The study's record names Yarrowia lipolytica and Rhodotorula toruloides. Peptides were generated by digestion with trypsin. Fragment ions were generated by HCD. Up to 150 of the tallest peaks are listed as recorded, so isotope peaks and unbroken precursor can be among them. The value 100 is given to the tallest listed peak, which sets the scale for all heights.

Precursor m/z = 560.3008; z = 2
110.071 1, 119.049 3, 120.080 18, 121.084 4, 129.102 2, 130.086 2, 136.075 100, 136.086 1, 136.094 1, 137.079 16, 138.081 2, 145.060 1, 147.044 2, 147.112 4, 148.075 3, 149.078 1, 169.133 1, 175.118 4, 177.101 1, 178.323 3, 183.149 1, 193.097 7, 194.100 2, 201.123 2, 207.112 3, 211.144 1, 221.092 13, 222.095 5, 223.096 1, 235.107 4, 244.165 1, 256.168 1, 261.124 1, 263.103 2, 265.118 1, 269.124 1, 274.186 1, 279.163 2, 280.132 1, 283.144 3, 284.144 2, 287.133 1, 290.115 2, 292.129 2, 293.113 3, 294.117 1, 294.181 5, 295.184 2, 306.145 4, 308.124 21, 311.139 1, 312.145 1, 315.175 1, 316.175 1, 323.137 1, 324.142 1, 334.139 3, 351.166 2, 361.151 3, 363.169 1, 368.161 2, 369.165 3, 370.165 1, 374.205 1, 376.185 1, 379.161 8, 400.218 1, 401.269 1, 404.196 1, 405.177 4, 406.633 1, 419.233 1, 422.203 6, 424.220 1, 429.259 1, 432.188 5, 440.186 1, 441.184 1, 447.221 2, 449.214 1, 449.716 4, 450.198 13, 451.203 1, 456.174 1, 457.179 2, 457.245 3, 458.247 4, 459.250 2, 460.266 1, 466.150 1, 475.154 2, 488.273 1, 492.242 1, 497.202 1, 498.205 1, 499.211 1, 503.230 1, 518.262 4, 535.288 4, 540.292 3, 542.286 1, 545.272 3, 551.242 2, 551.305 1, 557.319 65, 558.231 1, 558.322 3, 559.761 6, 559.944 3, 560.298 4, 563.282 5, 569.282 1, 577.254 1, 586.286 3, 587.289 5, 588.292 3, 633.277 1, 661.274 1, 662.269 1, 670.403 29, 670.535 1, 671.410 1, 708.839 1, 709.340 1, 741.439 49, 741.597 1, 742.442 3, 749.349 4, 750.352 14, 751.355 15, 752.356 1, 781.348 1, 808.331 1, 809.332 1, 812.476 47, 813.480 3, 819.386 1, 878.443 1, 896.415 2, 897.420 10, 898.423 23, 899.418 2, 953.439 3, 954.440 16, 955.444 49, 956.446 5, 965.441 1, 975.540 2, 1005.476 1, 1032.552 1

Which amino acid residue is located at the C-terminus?
That is arginine (R).

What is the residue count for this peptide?
It contains 10 residues.

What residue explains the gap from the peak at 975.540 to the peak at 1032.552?
The distance between the peaks is 57.012, which fits the residue mass of glycine (G), 57.021.

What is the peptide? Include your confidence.
SGYAALPWVR
Chance of being right: 99%

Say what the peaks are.
immonium Y = 136.08, immonium Y isotope = 137.08, immonium Y 2nd isotope = 138.08, b2 = 145.06, y1 = 175.12, int LP-CO = 183.15, int YA-CO = 207.11, int LP = 211.14, int YA = 235.11, y2 = 274.19, a3 = 280.13, b3-H2O = 290.12, int GYA = 292.13, int YAA = 306.15, b3 = 308.12, a4 = 351.17, b4-H2O = 361.15, b4 = 379.16, a5 = 422.20, b5-H2O = 432.19, b5 = 450.20, b5 isotope = 451.20, y3 = 460.27, y8 2+ = 488.27, a6 = 535.29, y4-NH3 = 540.29, b6-H2O = 545.27, y4 = 557.32, y4 isotope = 558.32, p 2+ = 560.30, b6 = 563.28, y5 = 670.40, y5 isotope = 671.41, y6 = 741.44, y6 isotope = 742.44, y7 = 812.48, y7 isotope = 813.48, y8 = 975.54, y9 = 1032.55
Likely co-fragmented peptide: YGFYEYFK, charge 2, m/z 558.76; its peaks: y1 = 147.11, b2 = 221.09, y2 = 294.18, b3 = 368.16, y3 = 457.25, y4 = 586.29, y5 = 749.35, y6 = 896.42, y7 = 953.44